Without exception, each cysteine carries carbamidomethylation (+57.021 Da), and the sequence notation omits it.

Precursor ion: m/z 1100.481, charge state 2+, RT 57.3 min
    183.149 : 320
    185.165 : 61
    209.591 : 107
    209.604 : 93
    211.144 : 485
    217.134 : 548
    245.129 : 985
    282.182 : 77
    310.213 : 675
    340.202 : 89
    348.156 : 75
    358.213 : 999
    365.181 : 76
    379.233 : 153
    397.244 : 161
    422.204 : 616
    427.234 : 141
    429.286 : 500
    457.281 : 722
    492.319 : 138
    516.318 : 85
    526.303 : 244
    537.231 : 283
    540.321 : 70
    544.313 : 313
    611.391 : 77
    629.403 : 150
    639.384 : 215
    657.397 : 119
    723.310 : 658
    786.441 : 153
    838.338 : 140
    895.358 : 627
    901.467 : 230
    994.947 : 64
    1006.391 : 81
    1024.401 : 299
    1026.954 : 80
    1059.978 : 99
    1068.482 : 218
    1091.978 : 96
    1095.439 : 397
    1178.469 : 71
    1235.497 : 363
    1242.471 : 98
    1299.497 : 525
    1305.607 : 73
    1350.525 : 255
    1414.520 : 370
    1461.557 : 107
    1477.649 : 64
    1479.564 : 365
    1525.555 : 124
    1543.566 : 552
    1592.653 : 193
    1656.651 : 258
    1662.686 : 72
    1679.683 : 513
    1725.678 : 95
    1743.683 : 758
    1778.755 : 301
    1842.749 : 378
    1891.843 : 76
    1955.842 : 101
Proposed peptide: FPIVSIEDGM[Oxidation]AEGDWDGW[Dioxidation]K
ID confidence: 90%
Modified residues: oxidation on M10 and dioxidation on W18
Molecular formula: C98H138N22O34S
Intensity explained: 93%
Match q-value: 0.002
From protein: Enolase (eno, Q0KCE2)
Residues: 281-299
Annotation: 183.15: internal PI-CO; 211.14: internal PI; 217.13: a2; 245.13: b2; 310.21: internal PIV; 340.20: b3-H2O; 348.16: y2-NH3; 358.21: b3; 365.18: y2; 397.24: internal PIVS; 422.20: y3; 429.29: a4; 457.28: b4; 516.32: a5; 526.30: b5-H2O; 537.23: y4; 544.31: b5; 629.40: a6; 639.38: b6-H2O; 657.40: b6; 723.31: y5; 786.44: b7; 838.34: y6; 895.36: y7; 901.47: b8; 994.95: y18-CH4SO++; 1006.39: y8-H2O; 1024.40: y8; 1026.95: y18++; 1068.48: parent-CH4SO++; 1091.98: parent-NH3++; 1095.44: y9; 1178.47: y10-CH4SO; 1235.50: y11-CH4SO; 1242.47: y10; 1299.50: y11; 1305.61: b12; 1350.53: y12-CH4SO; 1414.52: y12; 1477.65: b14; 1479.56: y13-CH4SO; 1525.56: y13-H2O; 1543.57: y13; 1592.65: y14-CH4SO; 1656.65: y14; 1679.68: y15-CH4SO; 1725.68: y15-H2O; 1743.68: y15; 1778.76: b16; 1842.75: y16; 1891.84: y17-CH4SO; 1955.84: y17

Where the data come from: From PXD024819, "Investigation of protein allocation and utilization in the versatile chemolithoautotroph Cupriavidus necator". The sample was taken from Cupriavidus necator H16. The sample: strain: H16 (DSM 428); genome: GCA_000009285.2; material: whole cells; setting: chemostat steady state; medium: minimal medium, ammonium limitation (fructose carbon source); dilution rate: 0.25 per hour. Proteins were cut into peptides with trypsin. Fragmentation by HCD; spectra measured on Q Exactive HF.